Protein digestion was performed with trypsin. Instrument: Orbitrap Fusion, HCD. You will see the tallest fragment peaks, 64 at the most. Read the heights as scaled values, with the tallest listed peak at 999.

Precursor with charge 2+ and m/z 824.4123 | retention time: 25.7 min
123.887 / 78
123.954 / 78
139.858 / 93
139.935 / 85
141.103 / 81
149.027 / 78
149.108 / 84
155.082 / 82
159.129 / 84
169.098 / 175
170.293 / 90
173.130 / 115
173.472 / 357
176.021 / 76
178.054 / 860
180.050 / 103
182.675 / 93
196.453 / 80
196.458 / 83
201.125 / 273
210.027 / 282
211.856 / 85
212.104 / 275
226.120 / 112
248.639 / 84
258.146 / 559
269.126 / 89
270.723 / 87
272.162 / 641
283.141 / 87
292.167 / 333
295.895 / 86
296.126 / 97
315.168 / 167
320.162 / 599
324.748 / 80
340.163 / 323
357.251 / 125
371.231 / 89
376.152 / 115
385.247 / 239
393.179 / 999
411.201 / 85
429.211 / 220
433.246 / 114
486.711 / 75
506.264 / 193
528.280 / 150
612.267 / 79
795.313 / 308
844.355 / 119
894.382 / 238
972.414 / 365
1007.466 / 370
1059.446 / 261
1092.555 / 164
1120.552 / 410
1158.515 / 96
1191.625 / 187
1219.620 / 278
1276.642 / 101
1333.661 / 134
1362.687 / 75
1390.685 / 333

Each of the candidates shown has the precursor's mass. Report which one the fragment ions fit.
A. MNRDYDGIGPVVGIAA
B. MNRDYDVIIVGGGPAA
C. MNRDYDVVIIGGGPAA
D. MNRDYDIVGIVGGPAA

Result: B, MNRDYDVIIVGGGPAA. Tally of matched b and y ions: 1 for A, 12 for B, 9 for C and 7 for D.

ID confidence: almost certain
Ion assignments: {"y3": 258.146, "y4": 315.168, "y6": 429.211, "y7": 528.280, "b6": 795.313, "b7": 894.382, "b8": 1007.466, "b9": 1120.552, "b10": 1219.620, "b11": 1276.642, "b12": 1333.661, "b13": 1390.685, "a9": 1092.555, "a10": 1191.625, "a13": 1362.687, "internal GGP": 212.104, "internal GPA": 226.120, "internal GGGP": 269.126, "internal GGPA": 283.141}